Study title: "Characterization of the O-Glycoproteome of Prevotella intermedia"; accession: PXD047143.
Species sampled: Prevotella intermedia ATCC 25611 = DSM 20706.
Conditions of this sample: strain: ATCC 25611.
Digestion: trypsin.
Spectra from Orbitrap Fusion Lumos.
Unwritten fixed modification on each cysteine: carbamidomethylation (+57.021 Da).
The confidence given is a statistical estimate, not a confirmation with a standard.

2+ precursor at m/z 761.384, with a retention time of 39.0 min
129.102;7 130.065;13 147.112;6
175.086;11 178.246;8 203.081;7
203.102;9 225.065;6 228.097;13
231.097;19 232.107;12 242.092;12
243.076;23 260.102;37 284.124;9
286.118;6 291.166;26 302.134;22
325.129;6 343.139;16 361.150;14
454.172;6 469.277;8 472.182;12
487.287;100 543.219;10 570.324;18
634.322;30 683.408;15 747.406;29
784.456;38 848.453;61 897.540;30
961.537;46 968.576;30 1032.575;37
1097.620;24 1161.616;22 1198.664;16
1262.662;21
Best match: GW[+15.9949]TEALTLM[+15.9949]PVGSK (likely)
Neutral mass: 1520.753 Da
Labelled peaks:
ion	m/z
y1-H2O	129.102
y1	147.112
int. TE-CO	203.102
int. TE	231.097
a2	232.107
b2-H2O	242.092
b2	260.102
int. TEA-H2O	284.124
y3	291.166
int. TEA	302.134
b3-H2O	343.139
b3	361.150
y5-H2O	469.277
b4-H2O	472.182
y5	487.287
b5-H2O	543.219
y6-CH4SO	570.324
y6	634.322
y7-CH4SO	683.408
y7	747.406
y8-CH4SO	784.456
y8	848.453
y9-CH4SO	897.540
y9	961.537
y10-CH4SO	968.576
y10	1032.575
y11-CH4SO	1097.620
y11	1161.616
y12-CH4SO	1198.664
y12	1262.662